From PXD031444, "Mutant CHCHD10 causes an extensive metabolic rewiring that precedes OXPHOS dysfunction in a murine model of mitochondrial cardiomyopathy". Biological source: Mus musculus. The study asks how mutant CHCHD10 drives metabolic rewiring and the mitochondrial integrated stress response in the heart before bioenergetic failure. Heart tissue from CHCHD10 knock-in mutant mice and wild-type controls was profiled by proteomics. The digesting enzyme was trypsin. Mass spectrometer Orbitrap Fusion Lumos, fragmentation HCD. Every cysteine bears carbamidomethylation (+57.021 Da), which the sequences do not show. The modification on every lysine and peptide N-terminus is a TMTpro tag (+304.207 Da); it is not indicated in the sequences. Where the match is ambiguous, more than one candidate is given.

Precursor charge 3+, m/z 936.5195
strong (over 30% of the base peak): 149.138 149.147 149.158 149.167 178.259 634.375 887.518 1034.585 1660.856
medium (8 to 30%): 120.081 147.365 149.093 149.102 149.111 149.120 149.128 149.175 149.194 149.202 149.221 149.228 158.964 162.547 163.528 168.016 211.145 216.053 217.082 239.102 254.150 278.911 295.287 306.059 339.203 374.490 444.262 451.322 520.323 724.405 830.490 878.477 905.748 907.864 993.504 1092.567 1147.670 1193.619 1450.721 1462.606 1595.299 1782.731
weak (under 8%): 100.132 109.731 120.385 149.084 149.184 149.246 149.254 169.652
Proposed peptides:
- DTLPVGFIPIQETVDTQEVVFR	0.90
Elemental formula: C122[13C]7H204N28[15N]2O39
Monoisotopic mass: 2806.5078 Da
Precursor mass error: +10.3 ppm
Bonds covered: 11 of 21
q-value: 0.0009
Taxon: Mus musculus
Observed mass: 2806.537 Da
Peak identities: 120.081 F immonium, 254.150 internal PVG, 339.203 internal PIQ, 520.323 y4, 634.375 b3, 830.490 b5, 878.477 y7, 887.518 b6, 993.504 y8, 1034.585 b7, 1092.567 y9, 1147.670 b8, 1193.619 y10, 1450.721 y12, 1660.856 y14